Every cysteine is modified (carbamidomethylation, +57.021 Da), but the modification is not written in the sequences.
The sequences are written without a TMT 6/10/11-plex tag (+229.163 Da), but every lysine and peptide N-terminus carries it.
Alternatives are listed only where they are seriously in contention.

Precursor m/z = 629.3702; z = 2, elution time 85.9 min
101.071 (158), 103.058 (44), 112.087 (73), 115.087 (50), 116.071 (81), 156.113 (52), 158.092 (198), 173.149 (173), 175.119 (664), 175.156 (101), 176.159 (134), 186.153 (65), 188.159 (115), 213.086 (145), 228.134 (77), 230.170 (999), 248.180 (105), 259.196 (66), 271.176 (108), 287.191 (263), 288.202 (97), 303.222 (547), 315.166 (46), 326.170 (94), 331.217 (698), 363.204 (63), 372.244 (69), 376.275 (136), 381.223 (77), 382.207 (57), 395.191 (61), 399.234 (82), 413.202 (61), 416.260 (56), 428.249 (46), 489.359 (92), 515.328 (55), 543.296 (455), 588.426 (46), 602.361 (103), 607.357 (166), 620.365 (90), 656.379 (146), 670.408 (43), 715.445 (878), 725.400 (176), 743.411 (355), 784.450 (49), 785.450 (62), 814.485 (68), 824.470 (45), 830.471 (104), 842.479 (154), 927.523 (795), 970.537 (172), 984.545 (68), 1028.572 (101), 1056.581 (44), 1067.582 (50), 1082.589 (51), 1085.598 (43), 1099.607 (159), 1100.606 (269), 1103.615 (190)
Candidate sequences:
- TPDLSVQLR (0.99)
Calculated mass: 1256.7291 Da | Intensity explained: 71% | Bonds covered: 8 of 8 | Taxon: Mus musculus | Observed mass: 1256.726 Da | Residues whose order the peaks leave open: none
Peak labels:
| m/z | ion |
|---|---|
| 101.07 | imm(Q) |
| 112.09 | imm(R-NH3) |
| 158.09 | y1-NH3 |
| 175.12 | y1 |
| 213.09 | internal PD |
| 228.13 | internal VQ |
| 230.17 | whole tag |
| 271.18 | y2-NH3 |
| 288.20 | y2 |
| 303.22 | a1 |
| 315.17 | internal SVQ |
| 326.17 | internal PDL |
| 331.22 | b1 |
| 399.23 | y3-NH3 |
| 413.20 | internal PDLS |
| 416.26 | y3 |
| 428.25 | internal LSVQ |
| 515.33 | y4 |
| 543.30 | b3 |
| 602.36 | y5 |
| 620.37 | precursor-H2O++ |
| 656.38 | b4 |
| 715.45 | y6 |
| 725.40 | b5-H2O |
| 743.41 | b5 |
| 814.49 | a6 |
| 824.47 | b6-H2O |
| 830.47 | y7 |
| 842.48 | b6 |
| 927.52 | y8 |
| 970.54 | b7 |

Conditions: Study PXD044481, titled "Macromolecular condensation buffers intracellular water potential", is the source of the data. Sample source (organism): Mus musculus. Recorded for this sample: material: primary lung fibroblasts; tmt channels: control, hypoosmotic, hyperosmotic, low temperature, high temperature (duplicates) mixed in one run. Peptides were generated by digestion with trypsin. Spectra were acquired by HCD fragmentation; the instrument was Q Exactive.